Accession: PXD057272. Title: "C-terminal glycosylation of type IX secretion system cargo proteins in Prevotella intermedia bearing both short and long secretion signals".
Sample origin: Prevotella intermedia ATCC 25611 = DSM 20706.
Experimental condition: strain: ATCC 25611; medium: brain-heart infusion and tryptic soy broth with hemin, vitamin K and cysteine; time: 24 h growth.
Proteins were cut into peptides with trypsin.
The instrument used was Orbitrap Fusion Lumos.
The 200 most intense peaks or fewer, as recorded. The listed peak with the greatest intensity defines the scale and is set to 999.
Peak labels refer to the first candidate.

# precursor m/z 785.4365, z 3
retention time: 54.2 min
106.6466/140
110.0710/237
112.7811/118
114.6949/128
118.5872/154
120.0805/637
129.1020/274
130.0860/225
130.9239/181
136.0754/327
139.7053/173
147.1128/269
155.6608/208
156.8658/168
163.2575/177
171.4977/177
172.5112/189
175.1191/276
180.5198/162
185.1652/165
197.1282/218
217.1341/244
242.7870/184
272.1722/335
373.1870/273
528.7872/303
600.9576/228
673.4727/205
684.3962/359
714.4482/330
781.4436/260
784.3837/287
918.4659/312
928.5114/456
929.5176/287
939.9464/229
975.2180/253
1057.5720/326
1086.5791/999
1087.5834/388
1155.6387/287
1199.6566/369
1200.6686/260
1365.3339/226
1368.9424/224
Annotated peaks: y1 +K = 147.11; y7 = 714.45; y10 +DQE = 1086.58; y11 +L = 1199.66; b6 = 684.40; b7 +P = 781.44; b8 +F = 928.51; b9²⁺ +Q = 528.79; b10 +V = 1155.64; y1-H2O = 129.10; y1-NH3 = 130.09; b17-H2O²⁺ = 918.47; int. PFQ = 373.19; immonium F = 120.08; b8+i = 929.52; y10+i = 1087.58; y11+i = 1200.67
Interpretation: KILDVDPFQVLDQEGVGQLIK
ID confidence: highly likely
Next best: none
Precursor mass error: -0.7 ppm | Matched intensity: 51% | Bonds covered: 8 of 20 | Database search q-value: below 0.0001 | Precursor neutral mass: 2353.288 Da | Order not fixed by the main ion series: K1-D6, D12-E14, G15-I20